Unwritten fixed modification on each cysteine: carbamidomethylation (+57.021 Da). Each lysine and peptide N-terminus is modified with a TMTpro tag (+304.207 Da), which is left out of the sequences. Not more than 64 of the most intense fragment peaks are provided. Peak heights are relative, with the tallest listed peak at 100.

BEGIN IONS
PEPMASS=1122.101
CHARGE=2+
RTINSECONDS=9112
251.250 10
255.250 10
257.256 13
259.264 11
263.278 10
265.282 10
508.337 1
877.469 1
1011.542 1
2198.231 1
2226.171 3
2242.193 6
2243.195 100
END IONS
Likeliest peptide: ASEWVQQVSGLMDGK
Chance of being right: 60%
What each peak is: 2243.20: precursor | 1011.54: y7 | 877.47: b5 | 508.34: y2

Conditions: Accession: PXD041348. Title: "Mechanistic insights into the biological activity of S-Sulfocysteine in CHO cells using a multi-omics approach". The sample material stems from Cricetulus griseus. Experimental condition: run type: fraction series; strain: CHO-K1 GS; material: cells; extract: tryptic peptides, high pH reversed-phase fraction; fraction: fraction 4. Proteins were proteolysed with trypsin. Instrument used: timsTOF Pro.